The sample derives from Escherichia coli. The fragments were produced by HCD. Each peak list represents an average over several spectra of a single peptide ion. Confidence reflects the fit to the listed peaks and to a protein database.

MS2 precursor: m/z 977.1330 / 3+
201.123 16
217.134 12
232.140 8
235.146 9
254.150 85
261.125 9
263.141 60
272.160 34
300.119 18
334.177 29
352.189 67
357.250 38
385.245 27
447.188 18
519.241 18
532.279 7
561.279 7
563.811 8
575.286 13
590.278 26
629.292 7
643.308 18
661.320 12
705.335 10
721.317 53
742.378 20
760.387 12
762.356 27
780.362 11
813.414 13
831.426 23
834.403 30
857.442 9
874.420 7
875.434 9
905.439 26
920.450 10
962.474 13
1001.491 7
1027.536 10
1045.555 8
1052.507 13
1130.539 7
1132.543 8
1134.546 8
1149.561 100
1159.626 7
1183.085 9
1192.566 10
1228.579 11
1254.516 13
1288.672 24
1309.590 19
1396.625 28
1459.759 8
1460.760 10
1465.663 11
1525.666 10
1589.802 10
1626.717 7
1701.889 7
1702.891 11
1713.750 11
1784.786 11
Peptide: VTAIPSDFITVASTESC(cam)PFAIMAN(deam)EEK
Conf.: low
Fragment matches: 254.150 is b3-H2O+, 357.250 is a4+, 272.160 is b3+, 385.245 is b4+, 831.426 is b8+, 201.123 is b2+, 813.414 is b8-H2O+, 1027.536 is b10-H2O+, 1045.555 is b10+, 1132.543 is y10-H2O+